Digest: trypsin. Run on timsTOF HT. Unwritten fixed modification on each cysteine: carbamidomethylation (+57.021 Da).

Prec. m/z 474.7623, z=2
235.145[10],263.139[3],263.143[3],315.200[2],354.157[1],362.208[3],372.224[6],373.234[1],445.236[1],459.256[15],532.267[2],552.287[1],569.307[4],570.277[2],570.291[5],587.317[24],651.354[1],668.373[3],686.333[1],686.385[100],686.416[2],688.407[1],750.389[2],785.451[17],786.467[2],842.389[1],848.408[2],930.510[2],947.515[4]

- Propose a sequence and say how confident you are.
  YVVQSGPAK
Chance of being right: 0.99

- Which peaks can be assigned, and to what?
  315.200  y3
372.224  y4
459.256  y5
587.317  y6
686.385  y7
785.451  y8
263.139  b2
362.208  b3
569.307  y6-H2O
570.291  y6-NH3
668.373  y7-H2O
235.145  a2

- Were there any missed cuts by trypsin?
  There are none.

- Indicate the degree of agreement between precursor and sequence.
  Theoretical m/z 474.7611; mass error +2.5 ppm.

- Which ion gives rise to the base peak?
  What appears at m/z 686.385 is y7, namely the last 7 residues (VQSGPAK), charge 1+.

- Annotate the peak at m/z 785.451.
  m/z: 785.451 | Ion: y8 | Description: the last 8 residues (VVQSGPAK), charge 1+